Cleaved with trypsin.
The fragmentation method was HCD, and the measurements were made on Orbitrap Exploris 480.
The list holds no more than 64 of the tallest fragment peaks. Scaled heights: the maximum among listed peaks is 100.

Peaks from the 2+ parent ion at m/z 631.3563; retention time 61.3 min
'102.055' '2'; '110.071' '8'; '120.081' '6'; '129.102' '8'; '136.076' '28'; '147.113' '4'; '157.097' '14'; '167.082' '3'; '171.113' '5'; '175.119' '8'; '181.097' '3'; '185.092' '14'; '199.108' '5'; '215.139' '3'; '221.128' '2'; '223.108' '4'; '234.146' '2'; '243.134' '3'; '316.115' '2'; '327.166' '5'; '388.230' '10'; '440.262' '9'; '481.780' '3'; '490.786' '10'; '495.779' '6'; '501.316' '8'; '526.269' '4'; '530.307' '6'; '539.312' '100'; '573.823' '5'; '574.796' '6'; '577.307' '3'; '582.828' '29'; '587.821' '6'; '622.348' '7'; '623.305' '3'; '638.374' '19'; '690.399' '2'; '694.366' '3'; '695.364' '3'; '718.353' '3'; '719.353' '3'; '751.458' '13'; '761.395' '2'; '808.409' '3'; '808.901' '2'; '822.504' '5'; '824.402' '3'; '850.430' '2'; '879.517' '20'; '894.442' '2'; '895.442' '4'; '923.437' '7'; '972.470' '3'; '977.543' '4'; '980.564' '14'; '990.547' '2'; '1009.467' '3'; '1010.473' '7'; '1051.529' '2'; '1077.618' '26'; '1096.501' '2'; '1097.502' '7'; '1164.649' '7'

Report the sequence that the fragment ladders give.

Precursor (2+) at m/z 631.3563: neutral mass 1260.698 Da.

The y series is read from the C-terminus and starts from water plus a proton (19.018):
y1 175.119: +156.101 = R
y 388.230: +213.111 = maybe G + R, or N + V; order not shown
y 501.316: +113.086 = L/I
y 638.374: +137.058 = H
y 751.458: +113.084 = L/I
y 879.517: +128.059 = maybe Q, or A + G; order not shown
y 980.564: +101.047 = T
y 1077.618: +97.054 = P
y 1164.649: +87.031 = S
MH+ minus the last y ion: 97.06 = P

The b ions, taken from the N-terminus, build up from a proton (1.007):
b2 185.092: +184.085 = maybe P + S; order not shown
b 761.395: +576.303 = a stretch of undetermined residues

What the steps support is PSPT[128.059 Da]LHL[213.111 Da]R; they leave the rest open. L is written for L/I.

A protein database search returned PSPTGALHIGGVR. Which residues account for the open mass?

128.059 = GA (calculated 128.059)
213.111 = GGV (calculated 213.111)
The whole peptide comes to 1260.694 Da, against 1260.698 measured.

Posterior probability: 99%
Peak assignments: 110.071 (immonium H) | 157.097 (a2) | 167.082 (b2-18) | 171.113 (internal IG) | 175.119 (y1) | 181.097 (internal PT-18) | 185.092 (b2) | 199.108 (internal PT) | 327.166 (internal PTGA) | 388.230 (y4) | 440.262 (y9(2+)) | 481.780 (y10-18(2+)) | 490.786 (y10(2+)) | 501.316 (y5) | 530.307 (y11-18(2+)) | 539.312 (y11(2+)) | 573.823 (y12-18(2+)) | 577.307 (internal PTGALH) | 582.828 (y12(2+)) | 622.348 (parent-18(2+)) | 638.374 (y6) | 751.458 (y7) | 761.395 (b8) | 879.517 (y9) | 980.564 (y10) | 1077.618 (y11) | 1164.649 (y12)